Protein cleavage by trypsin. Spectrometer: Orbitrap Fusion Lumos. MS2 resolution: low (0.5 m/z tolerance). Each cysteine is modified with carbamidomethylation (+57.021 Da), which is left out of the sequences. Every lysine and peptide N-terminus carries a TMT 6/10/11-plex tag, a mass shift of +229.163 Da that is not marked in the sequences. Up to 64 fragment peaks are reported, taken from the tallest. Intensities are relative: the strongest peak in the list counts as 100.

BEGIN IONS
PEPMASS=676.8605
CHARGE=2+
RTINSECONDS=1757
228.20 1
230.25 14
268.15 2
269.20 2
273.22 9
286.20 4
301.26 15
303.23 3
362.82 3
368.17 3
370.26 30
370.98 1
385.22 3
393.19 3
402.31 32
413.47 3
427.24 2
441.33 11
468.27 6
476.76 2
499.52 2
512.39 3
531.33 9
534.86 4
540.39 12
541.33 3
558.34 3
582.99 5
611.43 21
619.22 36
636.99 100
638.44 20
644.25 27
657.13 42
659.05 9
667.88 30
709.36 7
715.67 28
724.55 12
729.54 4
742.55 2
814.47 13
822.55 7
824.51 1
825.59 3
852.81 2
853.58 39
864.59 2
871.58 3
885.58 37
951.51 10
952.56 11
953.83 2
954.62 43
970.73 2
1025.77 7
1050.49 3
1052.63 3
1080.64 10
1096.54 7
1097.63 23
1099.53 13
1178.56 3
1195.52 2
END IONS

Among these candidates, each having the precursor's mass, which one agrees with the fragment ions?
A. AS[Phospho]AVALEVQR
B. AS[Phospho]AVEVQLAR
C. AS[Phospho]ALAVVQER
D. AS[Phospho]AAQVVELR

Option: A; peptide: AS[Phospho]AVALEVQR. For the b and y ions, the match counts are 16 for A, 8 for B, 8 for C and 6 for D.

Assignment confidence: confident
Matched peaks: 273.22 (a(1)), 286.20 (y(2)-NH3), 301.26 (b(1)), 303.23 (y(2)), 370.26 (b(2)-H3PO4), 385.22 (y(3)-NH3), 402.31 (y(3)), 441.33 (b(3)-H3PO4), 468.27 (b(2)), 531.33 (y(4)), 540.39 (b(4)-H3PO4), 541.33 (b(4)-H3PO4 M+1), 611.43 (b(5)-H3PO4), 638.44 (b(4)), 667.88 (parent-H2O^2+), 709.36 (b(5)), 724.55 (b(6)-H3PO4), 814.47 (y(7)), 822.55 (b(6)), 853.58 (b(7)-H3PO4), 885.58 (y(8)), 951.51 (b(7)), 952.56 (b(8)-H3PO4), 954.62 (y(9)-H3PO4), 1050.49 (b(8)), 1052.63 (y(9)), 1080.64 (b(9)-H3PO4), 1178.56 (b(9))